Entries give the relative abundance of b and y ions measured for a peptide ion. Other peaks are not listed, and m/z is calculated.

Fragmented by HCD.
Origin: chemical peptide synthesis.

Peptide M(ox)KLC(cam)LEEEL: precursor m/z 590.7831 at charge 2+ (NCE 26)
mz=132.102 int=59 = y1
mz=261.145 int=24 = y2
mz=276.138 int=21 = b2
mz=331.672 int=3 = b5++
mz=389.222 int=21 = b3
mz=390.187 int=11 = y3
mz=396.193 int=20 = b6++
mz=460.714 int=52 = b7++
mz=519.230 int=6 = y4
mz=525.236 int=48 = b8++
mz=549.252 int=22 = b4
mz=632.314 int=5 = y5
mz=662.336 int=40 = b5
mz=791.379 int=70 = b6
mz=920.422 int=100 = b7
mz=1049.464 int=82 = b8

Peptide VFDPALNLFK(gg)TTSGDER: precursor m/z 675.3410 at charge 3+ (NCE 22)
mz=175.119 int=1 = y1
mz=247.144 int=38 = b2
mz=304.162 int=8 = y2
mz=362.171 int=41 = b3
mz=476.210 int=5 = y4
mz=504.241 int=6 = y8++
mz=530.261 int=1 = b5
mz=563.242 int=10 = y5
mz=577.775 int=5 = y9++
mz=630.343 int=2 = b10++
mz=634.318 int=3 = y10++
mz=643.345 int=5 = b6
mz=664.290 int=7 = y6
mz=691.339 int=5 = y11++
mz=747.881 int=5 = y12++
mz=757.388 int=2 = b7
mz=765.337 int=11 = y7
mz=774.906 int=1 = b13++
mz=783.400 int=4 = y13++
mz=831.926 int=96 = y14++
mz=860.931 int=2 = b15++
mz=870.472 int=2 = b8
mz=889.439 int=100 = y15++
mz=962.974 int=16 = y16++
mz=1007.475 int=3 = y8
mz=1017.540 int=1 = b9
mz=1154.544 int=3 = y9
mz=1381.671 int=2 = y11

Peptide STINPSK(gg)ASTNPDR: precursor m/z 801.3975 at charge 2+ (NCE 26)
mz=175.119 int=7 = y1
mz=189.087 int=9 = b2
mz=302.171 int=8 = b3
mz=387.199 int=20 = y3
mz=416.214 int=22 = b4
mz=501.242 int=9 = y4
mz=501.752 int=2 = y8++
mz=513.267 int=2 = b5
mz=545.268 int=3 = y9++
mz=593.794 int=82 = y10++
mz=600.299 int=2 = b6
mz=602.289 int=8 = y5
mz=650.816 int=62 = y11++
mz=689.321 int=25 = y6
mz=707.358 int=21 = y12++
mz=757.882 int=4 = y13++
mz=760.358 int=39 = y7
mz=842.437 int=9 = b7
mz=913.474 int=8 = b8
mz=1000.506 int=3 = b9
mz=1002.496 int=9 = y8
mz=1089.528 int=11 = y9
mz=1101.553 int=3 = b10
mz=1186.581 int=100 = y10
mz=1215.596 int=9 = b11
mz=1300.624 int=23 = y11
mz=1413.708 int=2 = y12
mz=1427.676 int=3 = b13

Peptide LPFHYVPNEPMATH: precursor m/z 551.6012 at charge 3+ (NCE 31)
mz=156.077 int=65 = y1
mz=211.144 int=5 = b2
mz=257.124 int=30 = y2
mz=278.631 int=66 = y5++
mz=328.162 int=29 = y3
mz=329.671 int=3 = b5++
mz=358.213 int=1 = b3
mz=379.205 int=7 = b6++
mz=427.732 int=5 = b7++
mz=448.700 int=26 = y8++
mz=459.202 int=30 = y4
mz=484.753 int=5 = b8++
mz=495.271 int=15 = b4
mz=549.274 int=4 = b9++
mz=556.255 int=100 = y5
mz=658.335 int=27 = b5
mz=685.297 int=7 = y6
mz=757.403 int=71 = b6
mz=770.356 int=2 = y13++
mz=799.340 int=10 = y7
mz=896.393 int=12 = y8
mz=968.499 int=17 = b8
mz=1097.542 int=8 = b9

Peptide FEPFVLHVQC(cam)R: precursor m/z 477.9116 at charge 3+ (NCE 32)
mz=175.119 int=8 = y1
mz=277.118 int=37 = b2
mz=281.642 int=2 = y4++
mz=335.150 int=10 = y2
mz=350.171 int=53 = y5++
mz=406.713 int=37 = y6++
mz=456.248 int=36 = y7++
mz=463.208 int=41 = y3
mz=529.782 int=63 = y8++
mz=562.277 int=67 = y4
mz=578.308 int=74 = y9++
mz=699.336 int=100 = y5
mz=812.420 int=66 = y6
mz=911.488 int=33 = y7
mz=1058.556 int=12 = y8

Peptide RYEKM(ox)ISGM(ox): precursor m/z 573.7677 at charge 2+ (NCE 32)
mz=166.053 int=100 = y1
mz=223.075 int=44 = y2
mz=310.107 int=34 = y3
mz=320.172 int=4 = b2
mz=362.676 int=4 = b5++
mz=419.218 int=7 = b6++
mz=423.191 int=7 = y4
mz=449.214 int=19 = b3
mz=462.734 int=10 = b7++
mz=491.245 int=7 = b8++
mz=570.226 int=3 = y5
mz=577.309 int=37 = b4
mz=698.321 int=3 = y6
mz=724.345 int=18 = b5
mz=837.429 int=19 = b6
mz=924.461 int=11 = b7
mz=981.482 int=18 = b8

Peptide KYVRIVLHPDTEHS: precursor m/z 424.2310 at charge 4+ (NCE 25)
mz=243.109 int=2 = y2
mz=337.215 int=5 = b8+++
mz=343.143 int=100 = y6++
mz=407.908 int=3 = b10+++
mz=436.789 int=4 = b7++
mz=468.253 int=9 = y12+++
mz=473.199 int=4 = y4
mz=484.605 int=6 = b12+++
mz=505.319 int=42 = b8++
mz=522.607 int=55 = y13+++
mz=530.291 int=4 = b13+++
mz=588.226 int=6 = y5
mz=685.279 int=8 = y6
mz=726.404 int=4 = b12++
mz=872.572 int=3 = b7

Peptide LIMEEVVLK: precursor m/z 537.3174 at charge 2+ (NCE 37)
mz=147.113 int=29 = y1
mz=227.175 int=51 = b2
mz=260.197 int=46 = y2
mz=359.265 int=44 = y3
mz=424.233 int=1 = y7++
mz=458.334 int=21 = y4
mz=587.376 int=23 = y5
mz=715.370 int=1 = b6
mz=716.419 int=39 = y6
mz=847.459 int=100 = y7
mz=960.543 int=12 = y8

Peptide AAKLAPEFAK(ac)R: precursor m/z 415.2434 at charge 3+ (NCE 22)
mz=143.081 int=9 = b2
mz=175.119 int=6 = y1
mz=208.634 int=4 = y3++
mz=271.176 int=2 = b3
mz=276.679 int=34 = b6++
mz=282.169 int=39 = y4++
mz=341.200 int=12 = b7++
mz=345.224 int=30 = y2
mz=384.261 int=7 = b4
mz=395.216 int=29 = y6++
mz=416.262 int=95 = y3
mz=455.298 int=67 = b5
mz=551.324 int=24 = y9++
mz=552.350 int=6 = b6
mz=563.330 int=100 = y4
mz=586.843 int=11 = y10++
mz=681.393 int=65 = b7
mz=692.373 int=18 = y5
mz=789.425 int=6 = y6

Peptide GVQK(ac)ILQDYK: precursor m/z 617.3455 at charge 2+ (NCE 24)
mz=147.113 int=14 = y1
mz=157.097 int=19 = b2
mz=285.156 int=22 = b3
mz=310.176 int=27 = y2
mz=425.203 int=29 = y3
mz=455.261 int=38 = b4
mz=475.271 int=2 = y7++
mz=539.301 int=100 = y8++
mz=553.262 int=42 = y4
mz=568.345 int=34 = b5
mz=588.835 int=4 = y9++
mz=666.346 int=73 = y5
mz=681.429 int=21 = b6
mz=779.430 int=60 = y6
mz=809.488 int=9 = b7
mz=924.515 int=6 = b8
mz=949.535 int=64 = y7
mz=1077.594 int=25 = y8
mz=1087.578 int=7 = b9